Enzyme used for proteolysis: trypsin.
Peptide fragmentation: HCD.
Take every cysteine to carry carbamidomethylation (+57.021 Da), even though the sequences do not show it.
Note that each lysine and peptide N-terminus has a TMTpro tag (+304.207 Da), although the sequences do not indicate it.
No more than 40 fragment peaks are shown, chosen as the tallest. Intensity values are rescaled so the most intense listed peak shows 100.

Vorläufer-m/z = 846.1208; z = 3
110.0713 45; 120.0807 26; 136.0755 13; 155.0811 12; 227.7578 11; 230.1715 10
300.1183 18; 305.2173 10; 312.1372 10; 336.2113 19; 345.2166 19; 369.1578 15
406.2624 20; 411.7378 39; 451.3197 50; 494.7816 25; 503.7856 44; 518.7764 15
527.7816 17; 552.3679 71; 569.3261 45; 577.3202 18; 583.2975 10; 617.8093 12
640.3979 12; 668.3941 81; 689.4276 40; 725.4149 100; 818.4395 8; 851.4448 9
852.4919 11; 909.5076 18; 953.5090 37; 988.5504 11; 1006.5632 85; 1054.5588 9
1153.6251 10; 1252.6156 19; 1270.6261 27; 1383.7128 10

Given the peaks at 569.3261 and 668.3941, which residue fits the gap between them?
Subtraction gives 99.0680, which matches the residue mass of valine (V) (99.0684).

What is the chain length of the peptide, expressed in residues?
It contains 17 residues.

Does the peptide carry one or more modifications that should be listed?
No, there is none to report.

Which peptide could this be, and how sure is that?
1. TYVGPMTESLFPGYHTK (confident, 99%)

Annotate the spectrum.
725.4149 is b4, 1006.5632 is y6, 668.3941 is b3, 552.3679 is y2, 451.3197 is y1, 569.3261 is b2, 110.0713 is immonium H, 503.7856 is y6++, 689.4276 is y3, 953.5090 is b6, 1270.6261 is b9, 120.0807 is immonium F, 494.7816 is y6-H2O++, 406.2624 is b1, 1252.6156 is b9-H2O, 345.2166 is y3++, 336.2113 is y3-H2O++, 909.5076 is y5, 577.3202 is y7++, 136.0755 is immonium Y, 640.3979 is a3, 155.0811 is int. GP, 852.4919 is y4, 988.5504 is y6-H2O, 1383.7128 is b10, 1153.6251 is y7, 305.2173 is whole tag, 1054.5588 is b7

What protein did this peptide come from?
Multifunctional procollagen lysine hydroxylase and glycosyltransferase LH3 (PLOD3, O60568), residues 629 to 645.

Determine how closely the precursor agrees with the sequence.
The calculated value is m/z 846.1182, and the resulting error is +3.0 ppm.

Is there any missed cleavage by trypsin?
Missed cleavages: none.